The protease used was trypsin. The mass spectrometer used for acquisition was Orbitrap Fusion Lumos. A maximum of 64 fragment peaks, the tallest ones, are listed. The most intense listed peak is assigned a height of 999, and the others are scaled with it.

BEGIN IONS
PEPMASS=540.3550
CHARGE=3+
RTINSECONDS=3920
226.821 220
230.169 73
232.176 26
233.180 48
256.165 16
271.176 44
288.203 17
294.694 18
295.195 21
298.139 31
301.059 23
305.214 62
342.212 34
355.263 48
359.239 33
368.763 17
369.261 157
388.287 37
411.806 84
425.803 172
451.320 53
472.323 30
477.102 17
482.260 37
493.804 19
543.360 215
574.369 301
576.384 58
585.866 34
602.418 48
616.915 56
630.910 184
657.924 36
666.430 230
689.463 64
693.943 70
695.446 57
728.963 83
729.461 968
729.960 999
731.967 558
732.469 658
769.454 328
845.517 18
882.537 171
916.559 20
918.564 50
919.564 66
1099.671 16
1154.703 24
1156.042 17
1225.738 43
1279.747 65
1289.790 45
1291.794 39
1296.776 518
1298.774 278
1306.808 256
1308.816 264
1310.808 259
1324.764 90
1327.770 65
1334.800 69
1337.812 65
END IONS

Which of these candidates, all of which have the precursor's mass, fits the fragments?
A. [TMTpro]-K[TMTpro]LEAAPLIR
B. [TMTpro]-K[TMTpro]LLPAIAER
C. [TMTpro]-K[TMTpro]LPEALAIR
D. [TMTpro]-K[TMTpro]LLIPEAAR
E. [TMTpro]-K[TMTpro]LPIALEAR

It's C: [TMTpro]-K[TMTpro]LPEALAIR.

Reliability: very high, 99%
Peaks accounted for: y2 +IR 288.20; y3 +A 359.24; y4 +L 472.32; y5 +A 543.36; y7 +PE 769.45; y8 +L 882.54; b1++ +[TMTpro]-K[TMTpro] 369.26; b2++ +L 425.80; b5++ +PEA 574.37; b6++ +L 630.91; b7++ +A 666.43; y2-NH3 271.18; y3-NH3 342.21; int ALA 256.17; int PEA 298.14; int PEALA 482.26; tag ion 305.21